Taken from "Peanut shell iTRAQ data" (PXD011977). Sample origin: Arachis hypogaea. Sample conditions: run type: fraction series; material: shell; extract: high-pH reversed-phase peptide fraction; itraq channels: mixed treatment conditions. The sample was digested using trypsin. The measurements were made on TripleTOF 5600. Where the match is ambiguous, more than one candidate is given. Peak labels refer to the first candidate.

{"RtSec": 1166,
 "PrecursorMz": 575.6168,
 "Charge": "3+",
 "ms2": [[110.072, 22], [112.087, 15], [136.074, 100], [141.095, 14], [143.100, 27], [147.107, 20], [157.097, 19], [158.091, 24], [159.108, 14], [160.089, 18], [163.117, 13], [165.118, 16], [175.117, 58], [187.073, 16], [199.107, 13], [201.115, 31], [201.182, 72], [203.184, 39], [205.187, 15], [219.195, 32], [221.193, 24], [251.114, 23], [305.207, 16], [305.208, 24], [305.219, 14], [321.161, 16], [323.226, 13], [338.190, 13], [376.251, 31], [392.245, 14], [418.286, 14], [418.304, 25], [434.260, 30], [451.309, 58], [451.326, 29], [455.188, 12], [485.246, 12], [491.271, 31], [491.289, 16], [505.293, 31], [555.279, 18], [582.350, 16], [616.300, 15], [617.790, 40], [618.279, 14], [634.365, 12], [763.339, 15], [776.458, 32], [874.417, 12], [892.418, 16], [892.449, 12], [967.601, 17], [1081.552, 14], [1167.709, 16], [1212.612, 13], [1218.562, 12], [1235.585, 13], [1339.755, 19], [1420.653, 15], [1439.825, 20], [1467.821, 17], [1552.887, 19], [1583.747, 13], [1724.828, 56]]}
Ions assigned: y1 +R 175.117; y3 +FY 485.246; y4 +M 616.300; y6 +EF 892.418; y9^2 +GER 617.790; b1 +[iTRAQ8plex]-A 376.251; b2 +D 491.271; b7^2 555.279; y1-NH3 158.091; y2-NH3 321.161; precursor 1724.828; imm(R-NH3) 112.087; imm(Y) 136.074
Proposed sequence: [iTRAQ8plex]-ADGEREFMFYR
ID confidence: 99%
Could also be: none
Mods: an iTRAQ 8-plex tag on the N-terminus; Molecular formula: C70[13C]7H113N20[15N]O22S; Cleavages seen: 6 of 10; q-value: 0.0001; Neutral mass: 1723.829 Da; Order not fixed by the main ion series: G3-R5, E6-F7, F9-Y10